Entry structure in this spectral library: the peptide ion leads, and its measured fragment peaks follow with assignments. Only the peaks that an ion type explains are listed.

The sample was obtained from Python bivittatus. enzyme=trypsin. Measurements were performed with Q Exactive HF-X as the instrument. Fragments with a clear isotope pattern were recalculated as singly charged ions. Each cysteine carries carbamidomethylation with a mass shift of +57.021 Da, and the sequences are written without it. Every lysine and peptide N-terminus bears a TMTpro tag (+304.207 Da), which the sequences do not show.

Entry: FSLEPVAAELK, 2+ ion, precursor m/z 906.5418
<pre>
268.17(4) [int(PVA)]
305.21(16) [tag ion]
424.29(11) [a1]
451.32(40) [y1]
452.28(30) [b1]
468.24(5) [int(PVAAE)]
539.31(23) [b2]
564.40(25) [y2]
581.33(4) [int(PVAAEL)]
624.40(8) [a3]
634.39(6) [b3-18]
652.40(25) [b3]
693.45(13) [y3]
753.45(12) [a4]
764.48(20) [y4]
781.44(89) [b4]
835.52(22) [y5]
878.49(9) [b5]
897.54(4) [prec-18(2+)]
949.57(5) [a6]
977.56(20) [b6]
1031.64(66) [y7]
1048.60(17) [b7]
1119.64(10) [b8]
1142.67(5) [y8-18]
1160.68(10) [y8]
1248.68(15) [b9]
1273.77(5) [y9]
1360.80(7) [y10]
1361.77(9) [b10]
1812.08(100) [prec]
</pre>
ID confidence: secure, 99%

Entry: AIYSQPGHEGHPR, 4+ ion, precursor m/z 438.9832
<pre>
110.07(32) [immonium H]
136.08(100) [immonium Y]
167.09(4) [int(GH-28)]
175.12(10) [y1]
195.09(7) [int(GH)]
216.10(7) [int(SQ)]
255.15(5) [y2-17]
272.17(22) [y2]
292.14(7) [int(PGH)]
305.21(10) [tag ion]
324.13(5) [int(GHE)]
348.26(14) [a1]
376.25(81) [b1]
461.34(7) [a2]
466.25(25) [y4]
489.34(72) [b2]
498.74(4) [y9-18(2+)]
595.29(32) [y5]
615.26(5) [int(PGHEGH)]
652.40(14) [b3]
721.42(4) [b4-18]
732.35(35) [y6]
789.37(30) [y7]
886.43(88) [y8]
997.46(11) [y9-17]
</pre>
ID confidence: secure, 99%

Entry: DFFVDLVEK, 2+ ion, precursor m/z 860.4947
<pre>
120.08(22) [immonium F]
305.21(23) [tag ion]
420.24(39) [b1]
451.32(62) [y1]
539.32(5) [a2]
567.31(19) [b2]
580.36(34) [y2]
679.43(18) [y3]
686.38(10) [a3]
714.38(31) [b3]
792.52(26) [y4]
813.45(23) [b4]
907.54(20) [y5]
928.47(68) [b5]
1006.61(11) [y6]
1041.56(34) [b6]
1140.63(26) [b7]
1153.68(7) [y7]
1269.67(16) [b8]
1300.75(9) [y8]
1719.98(100) [prec]
</pre>
ID confidence: secure, 99%

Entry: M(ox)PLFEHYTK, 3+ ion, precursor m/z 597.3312
<pre>
110.07(100) [immonium H]
120.08(31) [immonium F]
136.08(7) [immonium Y]
301.13(8) [int(HY)]
305.21(21) [tag ion]
451.32(43) [y1]
452.25(25) [b1]
552.37(29) [y2]
634.39(9) [a3]
662.39(8) [b3]
715.43(23) [y3]
745.46(10) [b4-64]
852.49(16) [y4]
874.50(19) [b5-64]
938.50(7) [b5]
1011.56(6) [b6-64]
</pre>
ID confidence: secure, 99%